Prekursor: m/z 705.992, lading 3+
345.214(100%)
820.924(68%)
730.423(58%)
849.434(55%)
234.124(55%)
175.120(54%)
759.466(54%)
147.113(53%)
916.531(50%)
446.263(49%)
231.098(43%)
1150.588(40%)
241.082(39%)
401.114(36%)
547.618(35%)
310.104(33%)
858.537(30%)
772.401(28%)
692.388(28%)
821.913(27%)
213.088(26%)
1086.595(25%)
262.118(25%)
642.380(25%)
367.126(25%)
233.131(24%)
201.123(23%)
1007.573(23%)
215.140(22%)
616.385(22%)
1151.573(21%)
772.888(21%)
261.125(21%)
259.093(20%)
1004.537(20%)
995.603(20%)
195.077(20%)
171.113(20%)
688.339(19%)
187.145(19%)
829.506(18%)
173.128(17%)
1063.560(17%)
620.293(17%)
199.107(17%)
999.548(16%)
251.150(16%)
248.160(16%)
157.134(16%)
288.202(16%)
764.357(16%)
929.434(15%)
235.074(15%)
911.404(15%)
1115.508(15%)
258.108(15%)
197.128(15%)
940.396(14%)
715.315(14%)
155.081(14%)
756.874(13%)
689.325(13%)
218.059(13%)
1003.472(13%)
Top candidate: EEC(cam)GPC(cam)TDTAHVSLITPTK
Confidence: almost certain, 99%
Other possibilities: none found
Mods: carbamidomethylation on C3 and carbamidomethylation on C6; Chemical formula: C87H142N24O33S2; Intensity explained: 38%; Source protein: AN1-type zinc finger protein 3 (ZFAND3, Q9H8U3); Protein positions: 97-115; Species: Homo sapiens; Measured neutral mass: 2114.954 Da; Residues whose order the peaks leave open: T7-A10, S13-I15
Assigned peaks:
* 147.113 = y1
* 231.098 = a2
* 241.082 = b2-H2O
* 248.160 = y2
* 259.093 = b2
* 345.214 = y3
* 401.114 = b3-H2O
* 446.263 = y4
* 692.388 = y13²⁺
* 759.466 = y7
* 772.401 = y14²⁺
* 820.924 = y15²⁺
* 849.434 = y16²⁺
* 858.537 = y8
* 929.434 = y17²⁺
* 995.603 = y9

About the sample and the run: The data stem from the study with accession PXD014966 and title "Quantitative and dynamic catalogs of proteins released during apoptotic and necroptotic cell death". The origin of the sample is Homo sapiens. Sample details: time: 1 h; method: label-free. The proteins were cleaved with trypsin. Spectra were acquired by HCD fragmentation.